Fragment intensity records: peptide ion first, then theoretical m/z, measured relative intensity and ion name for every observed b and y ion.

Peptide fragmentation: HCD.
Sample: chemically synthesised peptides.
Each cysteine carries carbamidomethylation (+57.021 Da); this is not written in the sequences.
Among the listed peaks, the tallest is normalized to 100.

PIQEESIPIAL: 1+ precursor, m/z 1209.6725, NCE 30
211.144 -> 33.3 <b2>
339.203 -> 100.0 <b3>
413.276 -> 29.3 <y4>
468.245 -> 69.3 <b4>
526.360 -> 6.7 <y5>
597.288 -> 89.4 <b5>
684.320 -> 94.7 <b6>
797.404 -> 12.0 <b7>
894.457 -> 9.3 <b8>

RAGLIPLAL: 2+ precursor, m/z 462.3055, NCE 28
132.102 -> 23.0 <y1>
203.139 -> 29.0 <y2>
256.171 -> 2.0 <b5++>
304.698 -> 49.0 <b6++>
361.240 -> 4.0 <b7++>
396.758 -> 2.0 <b8++>
398.251 -> 6.0 <b4>
413.276 -> 16.0 <y4>
511.335 -> 100.0 <b5>
608.388 -> 1.0 <b6>
721.472 -> 70.0 <b7>
792.509 -> 32.0 <b8>

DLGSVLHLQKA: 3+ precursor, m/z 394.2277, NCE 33
218.150 -> 100.0 <y2>
229.118 -> 56.0 <b2>
230.150 -> 1.3 <y4++>
286.140 -> 4.0 <b3>
298.679 -> 49.3 <y5++>
346.208 -> 32.0 <y3>
355.221 -> 45.3 <y6++>
404.756 -> 20.0 <y7++>
448.272 -> 25.3 <y8++>
459.293 -> 45.3 <y4>
476.782 -> 53.3 <y9++>
596.352 -> 70.7 <y5>
709.436 -> 37.3 <y6>
808.504 -> 8.0 <y7>

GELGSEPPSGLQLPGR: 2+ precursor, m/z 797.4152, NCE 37
175.119 -> 7.0 <y1>
187.071 -> 16.0 <b2>
300.155 -> 4.0 <b3>
329.193 -> 26.0 <y3>
357.177 -> 2.0 <b4>
442.277 -> 9.0 <y4>
444.209 -> 1.0 <b5>
462.767 -> 16.0 <y9++>
511.293 -> 44.0 <y10++>
570.336 -> 4.0 <y5>
683.420 -> 2.0 <y6>
740.441 -> 9.0 <y7>
827.473 -> 12.0 <y8>
924.526 -> 32.0 <y9>
1021.579 -> 100.0 <y10>
1150.621 -> 5.0 <y11>
1237.654 -> 5.0 <y12>
1294.675 -> 7.0 <y13>

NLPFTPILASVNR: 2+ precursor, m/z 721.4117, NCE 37
175.119 -> 7.0 <y1>
228.134 -> 7.0 <b2>
289.162 -> 2.0 <y2>
325.187 -> 7.0 <b3>
388.230 -> 2.0 <y3>
435.264 -> 6.0 <y8++>
475.262 -> 10.0 <y4>
485.788 -> 3.0 <y9++>
546.299 -> 19.0 <y5>
659.383 -> 25.0 <y6>
772.468 -> 10.0 <y7>
869.520 -> 100.0 <y8>
970.568 -> 24.0 <y9>
1117.636 -> 12.0 <y10>
1214.689 -> 37.0 <y11>

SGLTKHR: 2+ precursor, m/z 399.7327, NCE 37
145.061 -> 15.0 <b2>
175.119 -> 97.0 <y1>
258.145 -> 16.0 <b3>
271.164 -> 19.0 <y4++>
312.178 -> 52.0 <y2>
356.217 -> 23.0 <y6++>
359.193 -> 3.0 <b4>
440.273 -> 44.0 <y3>
541.320 -> 100.0 <y4>
654.405 -> 14.0 <y5>
711.426 -> 4.0 <y6>

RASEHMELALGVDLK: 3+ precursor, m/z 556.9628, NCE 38
147.113 -> 32.0 <y1>
158.092 -> 2.0 <b3++>
260.197 -> 34.0 <y2>
291.143 -> 79.0 <b5++>
315.178 -> 4.0 <b3>
356.663 -> 23.0 <b6++>
375.224 -> 12.0 <y3>
421.185 -> 100.0 <b7++>
444.220 -> 60.0 <b4>
474.292 -> 4.0 <y4>
477.727 -> 58.0 <b8++>
513.245 -> 34.0 <b9++>
531.314 -> 17.0 <y5>
569.787 -> 3.0 <b10++>
581.279 -> 65.0 <b5>
598.298 -> 7.0 <b11++>
644.398 -> 13.0 <y6>
705.346 -> 2.0 <b13++>
712.320 -> 6.0 <b6>
715.435 -> 13.0 <y7>
828.519 -> 9.0 <y8>
841.362 -> 11.0 <b7>
954.446 -> 2.0 <b8>
957.562 -> 4.0 <y9>
1025.483 -> 6.0 <b9>
1088.602 -> 2.0 <y10>
1138.567 -> 1.0 <b10>
1195.589 -> 3.0 <b11>

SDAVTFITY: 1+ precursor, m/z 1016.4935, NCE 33
182.081 -> 7.0 <y1>
203.066 -> 17.0 <b2>
274.103 -> 100.0 <b3>
283.129 -> 41.0 <y2>
373.172 -> 39.0 <b4>
396.213 -> 5.0 <y3>
474.219 -> 47.0 <b5>
621.288 -> 37.0 <b6>
734.372 -> 9.0 <b7>
835.420 -> 5.0 <b8>

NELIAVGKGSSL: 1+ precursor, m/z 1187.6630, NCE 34
219.134 -> 3.0 <y2>
244.093 -> 60.0 <b2>
357.177 -> 100.0 <b3>
470.261 -> 35.0 <b4>
491.282 -> 23.0 <y5>
541.298 -> 28.0 <b5>
548.304 -> 50.0 <y6>
640.366 -> 5.0 <b6>
647.372 -> 18.0 <y7>
718.409 -> 16.0 <y8>
831.493 -> 3.0 <y9>
882.504 -> 9.0 <b9>
944.578 -> 3.0 <y10>
969.536 -> 3.0 <b10>

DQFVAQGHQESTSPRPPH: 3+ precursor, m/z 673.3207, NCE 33
156.077 -> 15.0 <y1>
244.093 -> 100.0 <b2>
253.130 -> 3.0 <y2>
302.172 -> 2.0 <y5++>
345.688 -> 1.0 <y6++>
350.182 -> 18.0 <y3>
391.161 -> 33.0 <b3>
439.728 -> 1.0 <y8++>
490.230 -> 4.0 <b4>
506.283 -> 1.0 <y4>
561.267 -> 1.0 <b5>
568.278 -> 2.0 <y10++>
603.336 -> 23.0 <y5>
636.808 -> 16.0 <y11++>
664.797 -> 1.0 <b12++>
665.318 -> 22.0 <y12++>
690.368 -> 14.0 <y6>
729.348 -> 12.0 <y13++>
764.866 -> 68.0 <y14++>
791.416 -> 10.0 <y7>
814.400 -> 40.0 <y15++>
878.448 -> 17.0 <y8>
887.935 -> 42.0 <y16++>
1007.490 -> 14.0 <y9>
1135.549 -> 13.0 <y10>
1329.629 -> 3.0 <y12>

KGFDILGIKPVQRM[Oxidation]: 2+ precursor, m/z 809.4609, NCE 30
166.053 -> 25.0 <y1>
333.192 -> 16.7 <b3>
448.219 -> 75.0 <b4>
561.303 -> 66.7 <b5>
643.368 -> 16.7 <y11++>
646.334 -> 83.3 <y5>
674.387 -> 58.3 <b6>
716.903 -> 16.7 <y12++>
726.938 -> 33.3 <b13++>
731.409 -> 25.0 <b7>
745.413 -> 33.3 <y13++>
774.429 -> 66.7 <y6>
844.493 -> 66.7 <b8>
887.513 -> 16.7 <y7>
944.535 -> 100.0 <y8>
972.588 -> 41.7 <b9>
1057.619 -> 66.7 <y9>
1170.703 -> 25.0 <y10>

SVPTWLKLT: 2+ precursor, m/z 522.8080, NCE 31
120.066 -> 12.0 <y1>
187.108 -> 15.0 <b2>
233.150 -> 7.0 <y2>
361.245 -> 16.0 <y3>
429.758 -> 100.0 <y7++>
474.329 -> 10.0 <y4>
660.408 -> 23.0 <y5>
761.456 -> 18.0 <y6>
858.508 -> 18.0 <y7>

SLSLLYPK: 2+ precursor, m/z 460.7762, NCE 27
147.113 -> 6.0 <y1>
201.123 -> 42.0 <b2>
244.166 -> 64.0 <y2>
288.155 -> 7.0 <b3>
401.239 -> 2.0 <b4>
407.229 -> 21.0 <y3>
514.324 -> 1.0 <b5>
520.313 -> 18.0 <y4>
633.397 -> 13.0 <y5>
720.429 -> 100.0 <y6>
833.513 -> 1.0 <y7>

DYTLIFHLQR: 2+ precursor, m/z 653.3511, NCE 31
175.119 -> 9.0 <y1>
279.098 -> 24.0 <b2>
303.178 -> 9.0 <y2>
350.698 -> 8.0 <y5++>
380.145 -> 42.0 <b3>
407.240 -> 12.0 <y6++>
416.262 -> 14.0 <y3>
463.782 -> 11.0 <y7++>
493.229 -> 15.0 <b4>
514.306 -> 20.0 <y8++>
553.320 -> 38.0 <y4>
595.838 -> 7.0 <y9++>
606.313 -> 5.0 <b5>
700.389 -> 100.0 <y5>
753.382 -> 1.0 <b6>
813.473 -> 65.0 <y6>
890.441 -> 3.0 <b7>
926.557 -> 28.0 <y7>
1003.525 -> 2.0 <b8>
1027.605 -> 23.0 <y8>
1131.583 -> 1.0 <b9>